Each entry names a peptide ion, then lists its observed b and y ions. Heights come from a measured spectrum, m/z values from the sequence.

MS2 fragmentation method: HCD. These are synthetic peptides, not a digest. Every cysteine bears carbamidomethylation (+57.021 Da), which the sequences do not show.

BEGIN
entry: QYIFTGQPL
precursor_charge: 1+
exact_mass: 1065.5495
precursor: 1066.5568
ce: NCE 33
m/z	INTENSITY (%)	Annotation
132.1019	10	y1
229.1547	84	y2
292.1292	100	b2
357.2133	2	y3
405.2133	97	b3
552.2817	12	b4
653.3293	7	b5
710.3508	7	b6
838.4094	5	b7
END

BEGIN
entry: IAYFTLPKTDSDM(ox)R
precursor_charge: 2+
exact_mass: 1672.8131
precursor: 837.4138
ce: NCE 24
m/z	INTENSITY (%)	Annotation
175.1190	22	y1
185.1284	4	b2
322.1544	60	y2
348.1918	6	b3
524.2133	20	y4
590.2874	8	y10²⁺
596.3079	17	b5
663.8215	7	y11²⁺
709.3920	22	b6
745.3532	27	y12²⁺
780.8718	7	y13²⁺
965.4357	100	y8
1078.5198	16	y9
1150.6143	7	b10
1179.5674	14	y10
1326.6359	6	y11
1352.6732	25	b12
END

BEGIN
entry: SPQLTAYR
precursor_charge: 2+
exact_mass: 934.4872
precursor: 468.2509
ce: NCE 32
m/z	INTENSITY (%)	Annotation
175.1190	18	y1
185.0921	23	b2
255.6372	3	y4²⁺
313.1506	12	b3
338.1823	12	y2
376.2085	1	y6²⁺
409.2194	22	y3
424.7349	43	y7²⁺
426.2347	3	b4
510.2671	87	y4
623.3511	100	y5
751.4097	78	y6
761.3828	2	b7
848.4625	4	y7
END

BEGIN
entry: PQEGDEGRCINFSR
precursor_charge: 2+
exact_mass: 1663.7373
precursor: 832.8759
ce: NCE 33
m/z	INTENSITY (%)	Annotation
175.1190	23	y1
226.1186	23	b2
505.2534	23	y8²⁺
527.2096	15	b5
569.7747	100	y9²⁺
655.7990	38	y11²⁺
720.3203	8	y12²⁺
796.3770	15	y6
END